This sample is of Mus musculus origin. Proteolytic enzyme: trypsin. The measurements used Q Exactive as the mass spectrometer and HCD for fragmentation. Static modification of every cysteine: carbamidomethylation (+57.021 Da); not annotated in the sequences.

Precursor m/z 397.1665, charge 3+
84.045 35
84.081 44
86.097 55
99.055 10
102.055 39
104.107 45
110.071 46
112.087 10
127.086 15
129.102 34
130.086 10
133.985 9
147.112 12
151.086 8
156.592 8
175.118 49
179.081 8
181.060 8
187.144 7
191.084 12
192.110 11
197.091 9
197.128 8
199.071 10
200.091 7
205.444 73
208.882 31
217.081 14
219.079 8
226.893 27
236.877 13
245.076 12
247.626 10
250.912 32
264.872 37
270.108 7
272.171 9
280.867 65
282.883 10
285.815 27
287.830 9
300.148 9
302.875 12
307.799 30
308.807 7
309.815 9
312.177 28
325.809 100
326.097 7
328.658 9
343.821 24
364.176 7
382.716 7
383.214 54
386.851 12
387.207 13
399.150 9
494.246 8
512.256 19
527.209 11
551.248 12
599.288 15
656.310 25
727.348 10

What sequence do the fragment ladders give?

With m/z 397.1665 and charge 3+, the precursor has a neutral mass of 1188.478 Da.

The y-ion series, read from the C-terminus, with a start of 19.018 (water plus a proton):
y1 175.118: +156.100 = R
y2 312.177: +137.059 = H
y3 383.214: +71.037 = A
y4 512.256: +129.042 = E
y5 599.288: +87.032 = S
y6 656.310: +57.022 = G
y7 727.348: +71.038 = A
Spacing between the final y ion and MH+: 462.14 = a gap that this step does not resolve

These steps get as far as (462.14 Da)AGSEAHR, leaving the gaps open.

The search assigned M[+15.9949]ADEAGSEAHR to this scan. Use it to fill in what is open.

The gap of 462.14 is M[+15.9949]ADE, calculated 462.142.
The peptide's calculated mass is 1188.483 Da.

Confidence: confident, 99%
Assignments: 175.118: y1, 312.177: y2, 156.592: y2^2, 383.214: y3, 192.110: y3^2, 512.256: y4, 599.288: y5, 300.148: y5^2, 656.310: y6, 328.658: y6^2, 727.348: y7, 364.176: y7^2, 219.079: b2, 494.246: y4-H2O, 247.626: y4-H2O^2, 270.108: b3-CH4SO, 399.150: b4-CH4SO, 527.209: b6-CH4SO, 191.084: a2, 84.045: E-H2O immonium, 102.055: E immonium, 110.071: H immonium, 112.087: R-NH3 immonium